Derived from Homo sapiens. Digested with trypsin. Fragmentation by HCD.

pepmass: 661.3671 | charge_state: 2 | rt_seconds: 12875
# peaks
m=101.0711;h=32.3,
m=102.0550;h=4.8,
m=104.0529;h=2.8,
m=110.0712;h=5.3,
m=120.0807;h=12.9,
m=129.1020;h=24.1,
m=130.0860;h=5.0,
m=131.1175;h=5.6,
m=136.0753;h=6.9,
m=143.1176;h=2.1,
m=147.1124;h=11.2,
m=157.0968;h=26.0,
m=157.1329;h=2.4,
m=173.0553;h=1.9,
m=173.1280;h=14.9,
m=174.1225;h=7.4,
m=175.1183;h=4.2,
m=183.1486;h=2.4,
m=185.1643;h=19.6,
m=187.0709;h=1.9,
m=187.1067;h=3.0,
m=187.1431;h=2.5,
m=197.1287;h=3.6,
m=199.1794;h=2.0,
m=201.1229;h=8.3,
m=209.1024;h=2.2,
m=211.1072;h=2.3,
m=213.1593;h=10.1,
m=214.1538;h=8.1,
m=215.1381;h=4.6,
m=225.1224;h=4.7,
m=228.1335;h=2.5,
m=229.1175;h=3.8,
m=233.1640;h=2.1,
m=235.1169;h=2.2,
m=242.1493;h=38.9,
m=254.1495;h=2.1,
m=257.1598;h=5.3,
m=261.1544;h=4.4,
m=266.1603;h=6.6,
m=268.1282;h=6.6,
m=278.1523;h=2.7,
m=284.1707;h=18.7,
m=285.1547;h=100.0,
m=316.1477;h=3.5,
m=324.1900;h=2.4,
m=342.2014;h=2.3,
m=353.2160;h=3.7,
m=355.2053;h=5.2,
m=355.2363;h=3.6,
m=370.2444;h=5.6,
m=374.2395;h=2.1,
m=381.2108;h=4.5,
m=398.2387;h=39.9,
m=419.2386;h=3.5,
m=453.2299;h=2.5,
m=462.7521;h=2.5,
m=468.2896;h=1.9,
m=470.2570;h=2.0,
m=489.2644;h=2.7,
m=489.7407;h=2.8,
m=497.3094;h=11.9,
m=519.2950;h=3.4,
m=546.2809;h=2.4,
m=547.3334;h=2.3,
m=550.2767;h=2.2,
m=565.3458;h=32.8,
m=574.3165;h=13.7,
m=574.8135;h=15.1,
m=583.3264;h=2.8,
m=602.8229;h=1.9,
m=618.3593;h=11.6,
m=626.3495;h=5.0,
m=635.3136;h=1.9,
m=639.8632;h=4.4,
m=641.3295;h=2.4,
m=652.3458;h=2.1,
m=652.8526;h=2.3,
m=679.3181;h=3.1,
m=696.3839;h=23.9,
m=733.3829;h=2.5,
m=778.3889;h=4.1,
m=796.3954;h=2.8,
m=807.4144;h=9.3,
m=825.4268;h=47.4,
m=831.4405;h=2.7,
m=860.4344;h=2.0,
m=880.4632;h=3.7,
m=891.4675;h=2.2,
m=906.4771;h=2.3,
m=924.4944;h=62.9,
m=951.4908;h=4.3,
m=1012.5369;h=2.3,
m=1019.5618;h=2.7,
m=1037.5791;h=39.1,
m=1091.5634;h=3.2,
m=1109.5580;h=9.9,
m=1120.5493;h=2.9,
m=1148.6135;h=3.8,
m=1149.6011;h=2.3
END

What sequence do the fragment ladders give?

From precursor m/z 661.3671 and charge 2+, the neutral mass comes to 1320.720 Da.

With water plus a proton (19.018) as the starting point, the y ladder from the C-terminus reads:
y1 147.1124: +128.0946 = K
y2 284.1707: +137.0583 = H
y3 355.2053: +71.0346 = A
y4 468.2896: +113.0843 = L/I
y5 565.3458: +97.0562 = P
y6 696.3839: +131.0381 = M
y7 825.4268: +129.0429 = E
y8 924.4944: +99.0676 = V
y9 1037.5791: +113.0847 = L/I
MH+ minus the last y ion: 284.15 = tentatively Q + R, order unknown

In the b series, reading runs from the N-terminus and begins at a proton (1.007):
b? 157.0968: +156.0895 = tentatively R, or G + V, order unknown
b? 285.1547: +128.0579 = Q
b? 398.2387: +113.0840 = L/I
b? 497.3094: +99.0707 = V
b? 626.3495: +129.0401 = E

Putting the steps together: (156.0895 Da)QLVEMPLAHK. This is not a full sequence. Any L could be I.

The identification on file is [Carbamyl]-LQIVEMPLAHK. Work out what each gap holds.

156.0895 Da is [Carbamyl]-L, whose residues add up to 156.090.
The whole peptide comes to 1320.722 Da, against 1320.720 measured.

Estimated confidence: 99%
Assigned peaks: 285.1547 [b2]; 924.4944 [y8]; 825.4268 [y7]; 398.2387 [b3]; 1037.5791 [y9]; 242.1493 [QI internal]; 565.3458 [y5]; 101.0711 [imm. Q]; 157.0968 [b1]; 129.1020 [a1]; 696.3839 [y6]; 185.1643 [IV-CO internal]; 284.1707 [y2]; 574.8135 [y10-NH3++]; 574.3165 [y10-H2O++]; 497.3094 [b4]; 147.1124 [y1]; 213.1593 [IV internal]; 807.4144 [y7-H2O]; 201.1229 [VE-CO internal]; 214.1538 [QI-CO internal]; 268.1282 [b2-NH3]; 266.1603 [y2-H2O]; 370.2444 [a3]; 110.0712 [imm. H]; 257.1598 [a2]; 355.2053 [y3]; 130.0860 [y1-NH3]; 626.3495 [b5]; 102.0550 [imm. E]; 381.2108 [b3-NH3]; 1148.6135 [y10-NH3]; 229.1175 [VE internal]; 419.2386 [PLAH internal]; 519.2950 [y9++]; 583.3264 [y10++]; 104.0529 [imm. M]; 1019.5618 [y9-H2O]; 462.7521 [y8++]; 324.1900 [IVE-H2O internal]; 342.2014 [IVE internal]; 906.4771 [y8-H2O]; 652.8526 [precursor-NH3++]; 211.1072 [VE-H2O internal]; 209.1024 [AH internal]; 470.2570 [QIVE internal]; 468.2896 [y4]